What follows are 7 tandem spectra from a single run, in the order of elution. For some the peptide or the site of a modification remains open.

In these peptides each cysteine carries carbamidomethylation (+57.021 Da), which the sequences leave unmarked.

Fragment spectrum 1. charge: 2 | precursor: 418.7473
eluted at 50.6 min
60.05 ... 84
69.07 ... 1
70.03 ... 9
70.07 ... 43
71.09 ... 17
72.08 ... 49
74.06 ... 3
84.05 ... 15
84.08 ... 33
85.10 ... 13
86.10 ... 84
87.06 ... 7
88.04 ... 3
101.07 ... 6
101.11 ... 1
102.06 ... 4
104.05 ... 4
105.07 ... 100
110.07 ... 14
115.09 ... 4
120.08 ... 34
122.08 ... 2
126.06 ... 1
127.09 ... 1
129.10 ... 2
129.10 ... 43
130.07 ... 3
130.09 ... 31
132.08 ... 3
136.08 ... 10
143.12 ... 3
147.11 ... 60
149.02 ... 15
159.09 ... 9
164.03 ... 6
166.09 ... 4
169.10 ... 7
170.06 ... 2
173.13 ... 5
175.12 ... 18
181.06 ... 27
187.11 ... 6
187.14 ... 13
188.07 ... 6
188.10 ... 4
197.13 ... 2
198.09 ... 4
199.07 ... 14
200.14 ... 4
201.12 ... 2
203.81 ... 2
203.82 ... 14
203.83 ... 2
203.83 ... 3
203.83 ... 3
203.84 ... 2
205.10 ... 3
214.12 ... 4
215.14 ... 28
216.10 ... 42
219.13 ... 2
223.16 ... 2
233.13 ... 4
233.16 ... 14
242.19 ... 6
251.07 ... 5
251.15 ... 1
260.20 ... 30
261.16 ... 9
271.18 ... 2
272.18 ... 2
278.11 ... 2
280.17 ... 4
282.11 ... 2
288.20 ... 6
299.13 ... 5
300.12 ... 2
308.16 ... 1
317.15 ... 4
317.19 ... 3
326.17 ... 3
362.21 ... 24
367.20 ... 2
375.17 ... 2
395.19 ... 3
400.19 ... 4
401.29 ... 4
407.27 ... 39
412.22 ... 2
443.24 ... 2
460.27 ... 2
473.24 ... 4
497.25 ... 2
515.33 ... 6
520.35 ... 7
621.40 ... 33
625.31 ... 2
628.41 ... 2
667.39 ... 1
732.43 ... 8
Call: SQTIFLK
Match confidence: 0.85
Other possibilities: another sequence or form [0.15]
Molecular formula: C39H65N9O11 | Calculated monoisotopic mass: 835.4804 Da | Mass error: -0.4 ppm | Matched intensity: 57%
Assignments: 86.10 imm(L/I), 60.05 a1, 147.11 y1, 129.10 y1-H2O, 216.10 b2, 407.27 y3, 120.08 imm(F), 621.40 y5, 84.08 imm(K-NH3), 130.09 y1-NH3, 260.20 y2, 215.14 internal TI, 362.21 internal TIF, 84.05 imm(Q-NH3), 233.16 internal IF-CO, 199.07 b2-NH3, 187.14 internal TI-CO, 261.16 internal IF, 732.43 y6-NH3, 520.35 y4, 101.07 imm(Q), 242.19 y2-H2O, 299.13 b3-H2O, 317.15 b3, 188.10 a2, 198.09 b2-H2O, 74.06 imm(T), 412.22 b4-H2O, 197.13 internal TI-H2O, 300.12 b3-NH3, 101.11 imm(K)

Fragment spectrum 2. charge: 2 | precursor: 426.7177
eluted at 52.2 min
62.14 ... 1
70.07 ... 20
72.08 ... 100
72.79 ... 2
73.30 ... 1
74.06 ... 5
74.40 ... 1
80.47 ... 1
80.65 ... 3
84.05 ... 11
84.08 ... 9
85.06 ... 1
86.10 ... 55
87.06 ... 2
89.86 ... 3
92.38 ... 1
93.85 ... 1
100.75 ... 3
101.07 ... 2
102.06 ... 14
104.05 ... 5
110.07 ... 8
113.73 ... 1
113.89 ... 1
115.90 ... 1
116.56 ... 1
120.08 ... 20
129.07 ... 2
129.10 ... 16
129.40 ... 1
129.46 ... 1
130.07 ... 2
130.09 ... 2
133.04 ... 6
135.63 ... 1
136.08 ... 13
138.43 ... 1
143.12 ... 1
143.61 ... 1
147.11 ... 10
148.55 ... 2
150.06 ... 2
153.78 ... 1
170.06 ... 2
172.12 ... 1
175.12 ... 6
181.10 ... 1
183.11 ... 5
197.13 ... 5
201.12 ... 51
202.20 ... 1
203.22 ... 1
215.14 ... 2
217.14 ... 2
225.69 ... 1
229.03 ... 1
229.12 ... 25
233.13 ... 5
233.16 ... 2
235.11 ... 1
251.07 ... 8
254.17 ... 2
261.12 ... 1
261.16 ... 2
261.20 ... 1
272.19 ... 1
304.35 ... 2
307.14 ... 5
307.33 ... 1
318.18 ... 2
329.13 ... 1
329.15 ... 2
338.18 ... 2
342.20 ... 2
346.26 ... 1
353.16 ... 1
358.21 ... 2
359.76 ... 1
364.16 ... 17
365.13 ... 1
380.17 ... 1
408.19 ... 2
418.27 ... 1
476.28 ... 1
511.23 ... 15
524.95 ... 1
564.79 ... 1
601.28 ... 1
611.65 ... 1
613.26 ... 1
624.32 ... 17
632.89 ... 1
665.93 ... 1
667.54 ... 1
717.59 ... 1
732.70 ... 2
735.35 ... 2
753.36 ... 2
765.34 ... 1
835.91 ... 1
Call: VELFGCK
Match confidence: 0.95
Molecular formula: C38H61N9O11S | Calculated monoisotopic mass: 851.4211 Da | Mass error: -0.3 ppm | Matched intensity: 68%
Assignments: 72.08 imm(V), 86.10 imm(L/I), 201.12 a2, 229.12 b2, 120.08 imm(F), 364.16 y3, 624.32 y5, 129.10 y1-H2O, 511.23 y4, 102.06 imm(E), 84.05 imm(E-H2O), 147.11 y1, 84.08 imm(K-NH3), 133.04 imm(C(cam)), 307.14 y2, 753.36 y6, 735.35 y6-H2O, 233.16 internal LF-CO, 318.18 internal LFG, 342.20 b3, 130.09 y1-NH3, 261.16 internal LF, 365.13 internal FGC

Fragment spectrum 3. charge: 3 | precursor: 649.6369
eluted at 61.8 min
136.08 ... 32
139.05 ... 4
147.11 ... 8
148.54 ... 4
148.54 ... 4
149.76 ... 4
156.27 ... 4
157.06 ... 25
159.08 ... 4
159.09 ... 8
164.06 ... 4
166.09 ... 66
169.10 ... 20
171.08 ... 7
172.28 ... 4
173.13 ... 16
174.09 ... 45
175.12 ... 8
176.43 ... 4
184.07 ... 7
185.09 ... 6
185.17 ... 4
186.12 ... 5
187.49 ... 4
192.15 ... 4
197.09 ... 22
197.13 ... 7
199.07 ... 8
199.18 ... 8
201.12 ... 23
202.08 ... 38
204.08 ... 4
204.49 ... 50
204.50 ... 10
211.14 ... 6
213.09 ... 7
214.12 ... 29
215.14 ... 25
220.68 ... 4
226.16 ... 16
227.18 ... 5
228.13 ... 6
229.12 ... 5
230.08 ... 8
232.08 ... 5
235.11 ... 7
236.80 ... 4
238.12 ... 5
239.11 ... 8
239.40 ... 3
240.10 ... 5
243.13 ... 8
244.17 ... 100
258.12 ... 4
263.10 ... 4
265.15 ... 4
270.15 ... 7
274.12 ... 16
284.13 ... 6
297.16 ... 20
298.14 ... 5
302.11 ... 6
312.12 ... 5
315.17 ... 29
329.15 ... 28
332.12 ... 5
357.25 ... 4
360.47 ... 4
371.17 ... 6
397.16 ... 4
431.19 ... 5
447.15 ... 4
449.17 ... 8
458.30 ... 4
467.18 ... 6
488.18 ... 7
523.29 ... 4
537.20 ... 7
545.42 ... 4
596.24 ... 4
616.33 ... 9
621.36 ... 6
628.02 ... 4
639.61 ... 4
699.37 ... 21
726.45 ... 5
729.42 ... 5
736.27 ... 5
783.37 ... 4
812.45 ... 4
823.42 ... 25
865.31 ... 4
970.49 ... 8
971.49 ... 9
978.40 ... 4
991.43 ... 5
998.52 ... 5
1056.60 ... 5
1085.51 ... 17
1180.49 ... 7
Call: unknown

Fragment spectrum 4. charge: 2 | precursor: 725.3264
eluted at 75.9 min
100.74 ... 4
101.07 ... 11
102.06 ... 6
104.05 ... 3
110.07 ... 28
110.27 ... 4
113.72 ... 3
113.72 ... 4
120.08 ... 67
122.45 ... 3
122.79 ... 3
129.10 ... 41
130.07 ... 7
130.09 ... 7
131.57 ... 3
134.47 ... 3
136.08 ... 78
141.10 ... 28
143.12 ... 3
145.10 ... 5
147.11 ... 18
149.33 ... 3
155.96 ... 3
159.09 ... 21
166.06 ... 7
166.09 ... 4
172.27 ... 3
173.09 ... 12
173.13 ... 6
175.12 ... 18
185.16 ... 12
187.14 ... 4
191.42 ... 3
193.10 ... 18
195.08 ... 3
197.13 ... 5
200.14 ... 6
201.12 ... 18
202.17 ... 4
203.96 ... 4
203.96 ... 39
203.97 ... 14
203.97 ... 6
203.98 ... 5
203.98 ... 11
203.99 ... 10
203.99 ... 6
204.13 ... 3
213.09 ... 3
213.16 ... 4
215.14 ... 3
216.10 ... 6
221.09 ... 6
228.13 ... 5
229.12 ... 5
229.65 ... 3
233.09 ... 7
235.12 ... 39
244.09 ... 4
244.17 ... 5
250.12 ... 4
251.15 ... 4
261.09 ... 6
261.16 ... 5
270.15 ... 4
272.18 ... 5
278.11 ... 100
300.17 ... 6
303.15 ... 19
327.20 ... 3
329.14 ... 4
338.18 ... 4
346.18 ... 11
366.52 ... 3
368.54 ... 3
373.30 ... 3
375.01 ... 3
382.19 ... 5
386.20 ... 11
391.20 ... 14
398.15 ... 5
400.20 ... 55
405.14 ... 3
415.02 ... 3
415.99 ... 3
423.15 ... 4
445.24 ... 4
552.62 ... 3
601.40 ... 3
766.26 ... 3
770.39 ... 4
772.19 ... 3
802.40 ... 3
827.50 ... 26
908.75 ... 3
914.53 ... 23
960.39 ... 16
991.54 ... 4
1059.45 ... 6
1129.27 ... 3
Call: unknown

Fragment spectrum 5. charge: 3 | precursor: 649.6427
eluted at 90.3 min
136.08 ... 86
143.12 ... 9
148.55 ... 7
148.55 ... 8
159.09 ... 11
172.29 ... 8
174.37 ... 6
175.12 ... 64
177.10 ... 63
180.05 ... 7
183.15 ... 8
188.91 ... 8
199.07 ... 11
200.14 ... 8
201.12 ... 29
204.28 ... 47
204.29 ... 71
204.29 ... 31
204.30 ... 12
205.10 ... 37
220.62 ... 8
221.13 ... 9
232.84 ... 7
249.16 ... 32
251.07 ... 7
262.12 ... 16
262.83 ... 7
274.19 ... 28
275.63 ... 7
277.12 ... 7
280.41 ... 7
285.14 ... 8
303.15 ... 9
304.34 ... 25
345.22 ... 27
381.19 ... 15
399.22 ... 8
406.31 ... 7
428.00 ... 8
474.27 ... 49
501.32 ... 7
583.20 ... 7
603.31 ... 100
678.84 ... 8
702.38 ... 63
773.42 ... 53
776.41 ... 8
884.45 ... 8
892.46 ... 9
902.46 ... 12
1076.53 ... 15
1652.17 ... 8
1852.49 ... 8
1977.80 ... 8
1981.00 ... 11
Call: none found

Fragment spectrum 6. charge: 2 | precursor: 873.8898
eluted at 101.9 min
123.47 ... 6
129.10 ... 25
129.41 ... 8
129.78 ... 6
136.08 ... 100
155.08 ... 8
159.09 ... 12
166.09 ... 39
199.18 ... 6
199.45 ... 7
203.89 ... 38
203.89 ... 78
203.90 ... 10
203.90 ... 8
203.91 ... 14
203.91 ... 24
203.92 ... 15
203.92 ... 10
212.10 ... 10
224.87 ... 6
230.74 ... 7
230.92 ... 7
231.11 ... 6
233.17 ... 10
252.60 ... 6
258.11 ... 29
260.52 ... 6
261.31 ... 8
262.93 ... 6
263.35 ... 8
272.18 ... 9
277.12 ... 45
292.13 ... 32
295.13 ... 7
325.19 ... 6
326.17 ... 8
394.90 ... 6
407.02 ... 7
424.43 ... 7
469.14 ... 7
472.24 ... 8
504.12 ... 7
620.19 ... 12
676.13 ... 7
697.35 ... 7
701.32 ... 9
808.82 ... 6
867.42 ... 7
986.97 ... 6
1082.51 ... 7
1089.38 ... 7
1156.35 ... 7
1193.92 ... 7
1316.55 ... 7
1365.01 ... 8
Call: no reliable match

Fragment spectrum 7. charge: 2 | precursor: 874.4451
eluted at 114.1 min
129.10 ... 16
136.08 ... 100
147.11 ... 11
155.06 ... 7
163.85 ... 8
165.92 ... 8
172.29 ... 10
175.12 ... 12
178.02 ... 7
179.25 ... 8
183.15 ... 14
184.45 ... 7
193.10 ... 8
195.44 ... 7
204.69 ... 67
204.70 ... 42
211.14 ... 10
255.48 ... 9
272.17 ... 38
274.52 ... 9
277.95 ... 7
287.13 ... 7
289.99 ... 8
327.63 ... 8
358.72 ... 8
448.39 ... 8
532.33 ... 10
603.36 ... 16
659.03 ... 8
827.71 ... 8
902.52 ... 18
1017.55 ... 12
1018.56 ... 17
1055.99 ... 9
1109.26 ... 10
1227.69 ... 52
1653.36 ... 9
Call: AGYNDPIDWLAFIPR
Match confidence: 0.98
Molecular formula: C83H118N20O22 | Calculated monoisotopic mass: 1746.8730 Da | Mass error: +1.5 ppm | Matched intensity: 46%
Assignments: 136.08 imm(Y), 1227.69 y10, 272.17 y2, 902.52 y7, 603.36 y5, 183.15 internal PI-CO, 175.12 y1, 1017.55 y8, 211.14 internal PI, 532.33 y4

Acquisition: enzyme=trypsin. MS instrument: Q Exactive.